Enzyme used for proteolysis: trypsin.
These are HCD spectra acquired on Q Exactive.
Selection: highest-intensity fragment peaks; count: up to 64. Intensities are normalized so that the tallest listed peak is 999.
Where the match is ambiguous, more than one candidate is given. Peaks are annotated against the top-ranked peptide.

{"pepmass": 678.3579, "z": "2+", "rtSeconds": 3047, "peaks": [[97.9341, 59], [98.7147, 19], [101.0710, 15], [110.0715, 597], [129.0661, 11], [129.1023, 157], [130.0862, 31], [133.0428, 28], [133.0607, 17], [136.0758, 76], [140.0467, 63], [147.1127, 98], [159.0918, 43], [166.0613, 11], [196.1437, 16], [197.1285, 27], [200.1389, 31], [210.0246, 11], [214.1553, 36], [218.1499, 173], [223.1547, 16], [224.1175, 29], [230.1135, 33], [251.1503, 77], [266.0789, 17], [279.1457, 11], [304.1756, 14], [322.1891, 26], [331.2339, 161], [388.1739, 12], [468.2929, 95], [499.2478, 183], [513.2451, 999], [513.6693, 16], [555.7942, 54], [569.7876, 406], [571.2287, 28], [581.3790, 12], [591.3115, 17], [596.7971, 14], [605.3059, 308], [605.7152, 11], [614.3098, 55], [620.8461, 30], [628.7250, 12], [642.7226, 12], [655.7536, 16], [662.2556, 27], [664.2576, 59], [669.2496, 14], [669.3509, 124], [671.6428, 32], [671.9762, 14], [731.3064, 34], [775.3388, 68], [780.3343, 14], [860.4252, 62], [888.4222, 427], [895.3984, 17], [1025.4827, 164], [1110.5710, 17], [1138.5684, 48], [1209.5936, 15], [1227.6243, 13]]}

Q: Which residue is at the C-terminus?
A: Lysine, i.e. K.

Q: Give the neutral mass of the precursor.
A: 1354.701 Da, calculated as (m/z − 1.00728) × 2.

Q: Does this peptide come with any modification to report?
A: Yes. Modification list: carbamidomethylation on C1.

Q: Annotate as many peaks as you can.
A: 147.1127 y1 +K | 218.1499 y2 +A | 331.2339 y3 +L | 468.2929 y4 +H | 581.3790 y5 +I | 662.2556 b5 | 775.3388 b6 +L | 388.1739 b6²⁺ | 888.4222 b7 +I | 1025.4827 b8 +H | 513.2451 b8²⁺ | 1138.5684 b9 +L | 569.7876 b9²⁺ | 1209.5936 b10 +A | 605.3059 b10²⁺ | 129.1023 y1-H2O | 130.0862 y1-NH3 | 200.1389 y2-H2O | 596.7971 b10-NH3²⁺ | 133.0428 a1 | 860.4252 a7 | 1110.5710 a9 | 669.3509 precursor-H2O²⁺ | 223.1547 internal IH-CO | 251.1503 internal IH | 322.1891 internal HLA | 110.0715 imm. H

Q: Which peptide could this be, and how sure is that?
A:
1. C(cam)SREELIHLAK	near certain

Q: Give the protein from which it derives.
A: 14-3-3 domain-containing protein (NEMVEDRAFT_v1g165473, A7S252), residues 9 to 19.

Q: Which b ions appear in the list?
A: b5, b6, b7, b8, b9 and b10.